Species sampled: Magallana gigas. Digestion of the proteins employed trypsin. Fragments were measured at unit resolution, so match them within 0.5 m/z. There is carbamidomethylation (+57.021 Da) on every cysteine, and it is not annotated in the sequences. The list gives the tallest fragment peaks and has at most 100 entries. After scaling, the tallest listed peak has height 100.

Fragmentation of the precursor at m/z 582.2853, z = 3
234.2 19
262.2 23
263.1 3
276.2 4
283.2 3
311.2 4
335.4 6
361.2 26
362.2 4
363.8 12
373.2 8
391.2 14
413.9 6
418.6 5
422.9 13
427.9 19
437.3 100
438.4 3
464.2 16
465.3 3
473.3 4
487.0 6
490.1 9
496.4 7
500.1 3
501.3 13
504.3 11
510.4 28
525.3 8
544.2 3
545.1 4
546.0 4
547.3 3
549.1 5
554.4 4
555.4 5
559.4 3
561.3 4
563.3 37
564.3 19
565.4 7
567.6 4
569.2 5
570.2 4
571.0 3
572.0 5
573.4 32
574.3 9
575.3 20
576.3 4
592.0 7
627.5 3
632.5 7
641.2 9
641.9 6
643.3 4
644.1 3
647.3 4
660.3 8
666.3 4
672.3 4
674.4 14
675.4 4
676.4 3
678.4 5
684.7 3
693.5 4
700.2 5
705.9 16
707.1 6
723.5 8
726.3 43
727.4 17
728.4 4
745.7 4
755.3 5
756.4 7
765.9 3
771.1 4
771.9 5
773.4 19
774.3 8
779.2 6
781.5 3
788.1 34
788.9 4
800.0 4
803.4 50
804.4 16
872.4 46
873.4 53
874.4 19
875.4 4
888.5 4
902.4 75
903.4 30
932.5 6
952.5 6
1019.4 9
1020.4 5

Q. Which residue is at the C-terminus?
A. K, lysine.

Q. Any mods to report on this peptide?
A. Nope.

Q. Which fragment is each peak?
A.
| m/z | ion |
|---|---|
| 464.2 | y4 |
| 563.3 | y5 |
| 726.3 | y6 |
| 363.8 | y6(2+) |
| 873.4 | y7 |
| 437.3 | y7(2+) |
| 788.1 | y13(2+) |
| 672.3 | b6 |
| 773.4 | b7 |
| 872.4 | b8 |
| 1019.4 | b9 |
| 510.4 | b9(2+) |
| 641.2 | b11(2+) |
| 705.9 | b12(2+) |
| 525.3 | b5-18 |
| 427.9 | b8-18(2+) |
| 501.3 | b9-18(2+) |
| 465.3 | y4 M+1 |
| 727.4 | y6 M+1 |
| 774.3 | b7 M+1 |
| 874.4 | y7 M+1 |
| 1020.4 | b9 M+1 |

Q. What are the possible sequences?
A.
1. GLEDKETVFYVEMGK (99%)

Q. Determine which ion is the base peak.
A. m/z 437.3, ion y7(2+), the last 7 residues (FYVEMGK), charge 2+.

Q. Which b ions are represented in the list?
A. b6, b7, b8, b9, b11 and b12.

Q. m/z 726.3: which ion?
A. That peak, m/z 726.3, is y6: the last 6 residues (YVEMGK), charge 1+.